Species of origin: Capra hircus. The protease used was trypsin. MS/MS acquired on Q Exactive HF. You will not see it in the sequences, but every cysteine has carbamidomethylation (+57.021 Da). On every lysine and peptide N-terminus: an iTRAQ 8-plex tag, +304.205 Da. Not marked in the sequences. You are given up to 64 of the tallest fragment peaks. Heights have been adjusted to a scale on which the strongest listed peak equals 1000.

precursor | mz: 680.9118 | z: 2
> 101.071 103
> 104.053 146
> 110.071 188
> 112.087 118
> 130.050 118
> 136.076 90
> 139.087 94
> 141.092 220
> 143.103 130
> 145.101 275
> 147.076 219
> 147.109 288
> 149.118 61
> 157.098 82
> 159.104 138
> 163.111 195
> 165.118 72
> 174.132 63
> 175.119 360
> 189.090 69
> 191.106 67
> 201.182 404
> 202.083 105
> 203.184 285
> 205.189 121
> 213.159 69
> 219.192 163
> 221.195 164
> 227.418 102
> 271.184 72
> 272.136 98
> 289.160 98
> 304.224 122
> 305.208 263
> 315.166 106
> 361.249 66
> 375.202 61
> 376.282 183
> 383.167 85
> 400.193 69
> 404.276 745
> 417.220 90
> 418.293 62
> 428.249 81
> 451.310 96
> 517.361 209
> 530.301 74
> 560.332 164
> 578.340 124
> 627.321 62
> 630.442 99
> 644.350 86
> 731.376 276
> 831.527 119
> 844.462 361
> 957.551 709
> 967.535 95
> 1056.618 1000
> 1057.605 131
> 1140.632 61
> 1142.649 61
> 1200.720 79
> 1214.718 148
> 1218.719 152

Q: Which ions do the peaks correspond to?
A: 175.119 [y1 +R], 289.160 [y2 +N], 417.220 [y3 +Q], 530.301 [y4 +I], 644.350 [y5 +N], 731.376 [y6 +S], 844.462 [y7 +L], 957.551 [y8 +I], 404.276 [b1 +V], 517.361 [b2 +I], 630.442 [b3 +L], 831.527 [b5 +SN], 272.136 [y2-NH3], 400.193 [y3-NH3], 627.321 [y5-NH3], 376.282 [a1], 315.166 [LSN internal], 428.249 [ILSN internal], 101.071 [immonium Q], 112.087 [immonium R-NH3]

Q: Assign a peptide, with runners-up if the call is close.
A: VILSNIQNR
Estimated confidence: near certain, 99%
Could also be: none in contention

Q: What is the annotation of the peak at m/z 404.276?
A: The signal at m/z 404.276 corresponds to b1, namely the first residue (V), charge 1+.

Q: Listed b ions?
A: b1, b2, b3 and b5.

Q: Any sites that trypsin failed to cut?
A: There are none.